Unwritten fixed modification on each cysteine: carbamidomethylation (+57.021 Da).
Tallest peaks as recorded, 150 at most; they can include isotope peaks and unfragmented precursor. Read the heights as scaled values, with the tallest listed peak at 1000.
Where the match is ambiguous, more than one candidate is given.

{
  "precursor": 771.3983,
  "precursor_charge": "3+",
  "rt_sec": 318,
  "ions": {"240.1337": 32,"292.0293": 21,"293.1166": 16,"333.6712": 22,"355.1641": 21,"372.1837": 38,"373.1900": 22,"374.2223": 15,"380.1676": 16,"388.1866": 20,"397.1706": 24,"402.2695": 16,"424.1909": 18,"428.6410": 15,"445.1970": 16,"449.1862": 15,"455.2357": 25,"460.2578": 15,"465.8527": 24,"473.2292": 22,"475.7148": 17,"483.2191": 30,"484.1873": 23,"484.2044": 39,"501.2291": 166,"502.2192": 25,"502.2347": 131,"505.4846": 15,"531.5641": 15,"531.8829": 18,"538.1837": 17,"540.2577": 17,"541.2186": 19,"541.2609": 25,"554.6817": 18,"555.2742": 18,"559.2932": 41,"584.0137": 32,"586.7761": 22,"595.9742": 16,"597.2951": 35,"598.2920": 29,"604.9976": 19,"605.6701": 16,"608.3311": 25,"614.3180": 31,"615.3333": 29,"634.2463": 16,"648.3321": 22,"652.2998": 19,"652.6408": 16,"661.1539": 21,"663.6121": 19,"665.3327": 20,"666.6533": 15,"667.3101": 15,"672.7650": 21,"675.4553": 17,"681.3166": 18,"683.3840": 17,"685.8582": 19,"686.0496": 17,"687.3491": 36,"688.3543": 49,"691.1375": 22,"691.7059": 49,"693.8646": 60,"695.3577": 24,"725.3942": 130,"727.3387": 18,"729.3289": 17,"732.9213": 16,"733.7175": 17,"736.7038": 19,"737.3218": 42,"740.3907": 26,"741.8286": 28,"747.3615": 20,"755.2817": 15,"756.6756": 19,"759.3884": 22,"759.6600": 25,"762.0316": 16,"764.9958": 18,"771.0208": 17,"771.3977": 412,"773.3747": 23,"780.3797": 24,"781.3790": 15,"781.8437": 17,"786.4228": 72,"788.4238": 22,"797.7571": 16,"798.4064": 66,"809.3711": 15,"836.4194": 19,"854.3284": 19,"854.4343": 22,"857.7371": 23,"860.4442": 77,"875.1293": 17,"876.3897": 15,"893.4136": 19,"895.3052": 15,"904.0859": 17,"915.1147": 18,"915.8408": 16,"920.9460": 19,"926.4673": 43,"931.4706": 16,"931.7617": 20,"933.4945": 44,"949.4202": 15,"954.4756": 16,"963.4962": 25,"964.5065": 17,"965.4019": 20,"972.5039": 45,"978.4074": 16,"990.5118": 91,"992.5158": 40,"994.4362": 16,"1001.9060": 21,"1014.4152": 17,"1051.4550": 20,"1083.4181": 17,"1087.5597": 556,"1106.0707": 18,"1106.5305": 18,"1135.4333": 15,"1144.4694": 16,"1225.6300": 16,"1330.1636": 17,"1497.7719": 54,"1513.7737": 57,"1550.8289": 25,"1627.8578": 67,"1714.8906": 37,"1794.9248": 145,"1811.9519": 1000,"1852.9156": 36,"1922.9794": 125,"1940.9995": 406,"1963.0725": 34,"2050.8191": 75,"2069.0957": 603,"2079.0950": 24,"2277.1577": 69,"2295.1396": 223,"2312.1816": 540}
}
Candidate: NEKEPSLQGNKPGFVQQQQR (prob. 0.99)
Modifications: none
Chemical formula: C98H158N32O33
Mass error: +2.7 ppm
Cleavages seen: 14 of 19
From protein: Transcriptional regulatory protein SIN3 (SIN3, P22579)
Protein's organism: Saccharomyces cerevisiae
Precursor neutral mass: 2311.173 Da
Peak labels: 355.1641 -> b(3)-NH3 | 372.1837 -> b(3) | 483.2191 -> b(4)-H2O | 484.2044 -> b(4)-NH3 | 501.2291 -> b(4) | 540.2577 -> b(10)-H2O++ | 559.2932 -> y(4) | 597.2951 -> internal PSLQGN | 608.3311 -> y(10)++ | 667.3101 -> b(6)-H2O | 687.3491 -> y(5) | 693.8646 -> y(12)++ | 771.3977 -> p+++ | 780.3797 -> b(7)-H2O | 781.3790 -> b(7)-H2O 13C | 786.4228 -> y(6) | 798.4064 -> b(7) | 926.4673 -> b(8) | 933.4945 -> y(7) | 990.5118 -> y(8) | 1087.5597 -> y(9) | 1225.6300 -> b(11) | 1497.7719 -> y(13)-NH3 | 1627.8578 -> y(14) | 1714.8906 -> y(15) | 1794.9248 -> y(16)-NH3 | 1811.9519 -> y(16) | 1922.9794 -> y(17)-H2O | 1940.9995 -> y(17) | 2069.0957 -> y(18) | 2312.1816 -> p

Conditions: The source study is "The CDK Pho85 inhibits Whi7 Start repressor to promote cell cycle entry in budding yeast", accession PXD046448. The sample is from Saccharomyces cerevisiae. Experimental condition: genotype: wild type; method: TiO2 phospho enrichment, timsTOF Flex ddaPASEF. The peptides result from digestion with trypsin.